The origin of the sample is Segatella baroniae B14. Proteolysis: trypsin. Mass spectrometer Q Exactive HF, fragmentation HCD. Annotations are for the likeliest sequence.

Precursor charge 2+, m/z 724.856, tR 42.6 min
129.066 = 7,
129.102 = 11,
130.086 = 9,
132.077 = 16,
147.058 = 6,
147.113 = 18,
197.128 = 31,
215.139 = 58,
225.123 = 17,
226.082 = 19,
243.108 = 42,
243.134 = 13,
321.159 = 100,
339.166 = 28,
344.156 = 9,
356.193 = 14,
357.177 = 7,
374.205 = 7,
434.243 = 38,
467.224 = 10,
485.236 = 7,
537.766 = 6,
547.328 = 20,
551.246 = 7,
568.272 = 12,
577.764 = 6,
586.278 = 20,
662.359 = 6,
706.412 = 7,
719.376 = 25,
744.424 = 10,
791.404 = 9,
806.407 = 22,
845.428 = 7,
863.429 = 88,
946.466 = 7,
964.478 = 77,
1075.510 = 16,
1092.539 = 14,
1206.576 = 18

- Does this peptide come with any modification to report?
  Reportable modification: yes; propionamide on C12.

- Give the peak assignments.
  129.102 is y1-H2O, 130.086 is y1-NH3, 147.113 is y1, 215.139 is a2, 225.123 is b2-H2O, 243.108 is NQ internal, 243.134 is b2, 321.159 is y2, 339.166 is b3-H2O, 344.156 is NQT internal, 356.193 is INQ internal, 357.177 is b3, 434.243 is y3, 467.224 is b4-H2O, 485.236 is b4, 537.766 is y10-H2O++, 547.328 is y4, 568.272 is b5-H2O, 586.278 is b5, 662.359 is y5, 719.376 is y6, 806.407 is y7, 863.429 is y8, 946.466 is y9-H2O, 964.478 is y9, 1075.510 is y10-NH3, 1092.539 is y10, 1206.576 is y11

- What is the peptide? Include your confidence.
  EINQTGSGDIIC(pam)K
Estimated confidence: 90%
Other candidates: n/a

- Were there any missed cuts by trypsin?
  No site was missed.

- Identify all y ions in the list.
  y1, y2, y3, y4, y5, y6, y7, y8, y9, y10 and y11.

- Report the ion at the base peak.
  For m/z 321.159, the assignment is y2: the last 2 residues (CK), charge 1+.

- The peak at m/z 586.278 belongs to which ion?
  At m/z 586.278: b5, corresponding to the first 5 residues (EINQT), charge 1+.